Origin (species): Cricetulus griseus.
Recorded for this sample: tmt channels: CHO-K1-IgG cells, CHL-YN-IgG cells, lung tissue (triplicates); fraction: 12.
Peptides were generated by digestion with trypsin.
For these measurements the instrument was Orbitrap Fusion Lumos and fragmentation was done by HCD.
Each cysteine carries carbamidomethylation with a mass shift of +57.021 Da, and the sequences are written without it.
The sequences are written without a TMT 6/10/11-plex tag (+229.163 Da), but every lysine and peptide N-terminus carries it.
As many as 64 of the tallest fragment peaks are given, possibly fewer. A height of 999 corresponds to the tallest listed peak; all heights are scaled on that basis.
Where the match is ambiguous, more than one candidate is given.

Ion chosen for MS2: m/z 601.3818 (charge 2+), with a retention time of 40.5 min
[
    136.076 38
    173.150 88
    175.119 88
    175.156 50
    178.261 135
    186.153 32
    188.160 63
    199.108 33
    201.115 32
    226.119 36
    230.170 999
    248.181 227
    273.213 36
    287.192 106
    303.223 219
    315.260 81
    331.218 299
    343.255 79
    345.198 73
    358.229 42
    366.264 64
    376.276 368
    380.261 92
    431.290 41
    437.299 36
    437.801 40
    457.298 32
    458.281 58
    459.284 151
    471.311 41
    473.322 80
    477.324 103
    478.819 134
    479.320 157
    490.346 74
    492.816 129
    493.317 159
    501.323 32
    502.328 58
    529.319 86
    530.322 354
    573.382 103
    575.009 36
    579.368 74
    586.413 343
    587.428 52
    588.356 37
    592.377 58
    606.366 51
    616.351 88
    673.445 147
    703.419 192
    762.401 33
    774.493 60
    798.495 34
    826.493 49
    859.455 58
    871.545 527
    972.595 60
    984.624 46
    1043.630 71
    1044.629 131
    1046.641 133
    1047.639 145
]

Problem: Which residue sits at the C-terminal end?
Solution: The residue is lysine (K).

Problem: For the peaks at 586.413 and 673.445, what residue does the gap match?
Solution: The gap amounts to 87.032; the matching residue is serine (S) at residue mass 87.032.

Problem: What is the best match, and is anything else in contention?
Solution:
#1 TPTSPLK (95%)

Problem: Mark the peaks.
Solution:
whole tag	230.170
y6	871.545
y1	376.276
y3	586.413
b1	331.218
a1	303.223
y4	673.445
b4	616.351
b3	529.319
y5	774.493
parent-18^2	592.377
b6	826.493
a4	588.356
a6	798.495
a3	501.323